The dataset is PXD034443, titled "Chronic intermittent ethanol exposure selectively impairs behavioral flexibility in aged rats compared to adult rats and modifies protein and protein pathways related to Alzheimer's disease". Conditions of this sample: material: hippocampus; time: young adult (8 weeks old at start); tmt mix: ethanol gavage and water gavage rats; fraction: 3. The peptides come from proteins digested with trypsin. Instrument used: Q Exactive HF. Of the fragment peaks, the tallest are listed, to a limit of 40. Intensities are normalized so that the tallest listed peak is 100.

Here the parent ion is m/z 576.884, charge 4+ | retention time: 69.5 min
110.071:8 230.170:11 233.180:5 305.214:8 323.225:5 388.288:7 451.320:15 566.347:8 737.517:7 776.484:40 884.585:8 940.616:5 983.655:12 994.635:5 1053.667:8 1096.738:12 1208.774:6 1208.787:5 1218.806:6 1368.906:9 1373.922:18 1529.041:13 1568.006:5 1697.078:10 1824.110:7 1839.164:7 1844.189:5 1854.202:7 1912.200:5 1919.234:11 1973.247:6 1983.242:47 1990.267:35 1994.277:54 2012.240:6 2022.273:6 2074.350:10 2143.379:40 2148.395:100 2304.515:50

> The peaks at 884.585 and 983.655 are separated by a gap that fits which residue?
Difference 99.070, in line with valine (V) (residue mass 99.068).

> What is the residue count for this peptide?
9 residues.

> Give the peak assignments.
y1 +K[TMTpro] at 451.320, y2 +D at 566.347, y4 +PI at 776.484, y5 +K[TMTpro] at 1208.787, y8 +FVI at 1568.006, b1 +[TMTpro]-K[TMTpro] at 737.517, b2 +F at 884.585, b3 +V at 983.655, b4 +I at 1096.738, b5 +K[TMTpro] at 1529.041, b8 +PID at 1854.202, precursor at 2304.515, intact tag at 305.214

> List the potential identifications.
{"[TMTpro]-K[TMTpro]FVIK[TMTpro]PIDK[TMTpro]": "99%"}

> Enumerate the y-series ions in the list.
y1, y2, y4, y5 and y8.

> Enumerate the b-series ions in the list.
b1, b2, b3, b4, b5 and b8.